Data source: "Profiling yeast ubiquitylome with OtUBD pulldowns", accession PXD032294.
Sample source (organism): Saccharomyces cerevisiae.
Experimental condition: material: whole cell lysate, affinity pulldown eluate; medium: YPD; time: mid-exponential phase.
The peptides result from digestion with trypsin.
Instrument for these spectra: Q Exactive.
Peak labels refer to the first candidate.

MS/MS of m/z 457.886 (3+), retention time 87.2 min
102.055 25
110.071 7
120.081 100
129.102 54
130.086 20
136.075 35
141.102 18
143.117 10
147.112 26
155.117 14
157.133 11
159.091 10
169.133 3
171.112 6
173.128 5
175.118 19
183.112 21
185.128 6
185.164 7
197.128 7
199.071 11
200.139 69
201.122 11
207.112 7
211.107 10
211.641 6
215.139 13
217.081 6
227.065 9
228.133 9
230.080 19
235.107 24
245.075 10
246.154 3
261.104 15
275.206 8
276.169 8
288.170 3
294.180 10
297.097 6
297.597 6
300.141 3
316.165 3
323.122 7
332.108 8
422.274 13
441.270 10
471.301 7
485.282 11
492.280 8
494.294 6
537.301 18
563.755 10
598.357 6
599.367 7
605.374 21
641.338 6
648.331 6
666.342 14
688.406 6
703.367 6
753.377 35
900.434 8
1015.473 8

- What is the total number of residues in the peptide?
  11 amino acid residues.

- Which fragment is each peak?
  147.112 (y1 +K); 275.206 (y2 +K); 422.274 (y3 +F); 211.641 (y3++); 537.301 (y4 +D); 666.342 (y5 +E); 753.377 (y6 +S); 900.434 (y7 +F); 1015.473 (y8 +D); 228.133 (b2 +NI); 129.102 (y1-H2O); 130.086 (y1-NH3); 648.331 (y5-H2O); 563.755 (y9-H2O++); 211.107 (b2-NH3); 200.139 (a2); 199.071 (SE-H2O internal); 207.112 (FS-CO internal); 217.081 (SE internal); 227.065 (ED-H2O internal); 235.107 (FS internal); 245.075 (ED internal); 276.169 (FK internal); 332.108 (SED internal); 102.055 (imm E); 120.081 (imm F)

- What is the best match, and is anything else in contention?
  {"NIEDFSEDFKK": "very high"}

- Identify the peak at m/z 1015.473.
  That's y8 at m/z 1015.473, in other words the last 8 residues (DFSEDFKK), charge 1+.

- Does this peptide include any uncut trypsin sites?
  1 left uncut: after K10.